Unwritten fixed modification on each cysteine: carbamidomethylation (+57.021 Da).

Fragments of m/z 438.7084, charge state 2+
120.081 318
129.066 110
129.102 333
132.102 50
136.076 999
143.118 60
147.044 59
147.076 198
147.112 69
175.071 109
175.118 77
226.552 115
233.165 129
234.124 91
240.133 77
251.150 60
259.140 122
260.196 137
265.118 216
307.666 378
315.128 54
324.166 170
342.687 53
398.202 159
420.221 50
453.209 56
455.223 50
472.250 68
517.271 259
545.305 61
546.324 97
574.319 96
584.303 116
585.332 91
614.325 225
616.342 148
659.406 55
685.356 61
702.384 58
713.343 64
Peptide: YESVHLE, probability 0.55; else something else, probability 0.45
Observed mass: 875.402 Da
Marked peaks:
120.081 318 none
129.066 110 none
129.102 333 none
132.102 50 none
136.076 999 imm Y
143.118 60 none
147.044 59 none
147.076 198 none
147.112 69 none
175.071 109 none
175.118 77 none
226.552 115 none
233.165 129 none
234.124 91 none
240.133 77 y4-H2O++
251.150 60 none
259.140 122 none
260.196 137 none
265.118 216 a2
307.666 378 none
315.128 54 none
324.166 170 internal SVH
342.687 53 none
398.202 159 y3
420.221 50 none
453.209 56 internal ESVH
455.223 50 none
472.250 68 none
517.271 259 none
545.305 61 none
546.324 97 none
574.319 96 none
584.303 116 y5
585.332 91 none
614.325 225 none
616.342 148 none
659.406 55 none
685.356 61 none
702.384 58 none
713.343 64 y6

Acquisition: The sample originates from Fervidobacterium pennivorans DSM 9078. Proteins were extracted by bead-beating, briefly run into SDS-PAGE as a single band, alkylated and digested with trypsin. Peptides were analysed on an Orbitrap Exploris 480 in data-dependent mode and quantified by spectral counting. Sample conditions: strain: DSM 9078; genome: CP003260. The digest was prepared with trypsin. For these measurements the instrument was Orbitrap Exploris 480.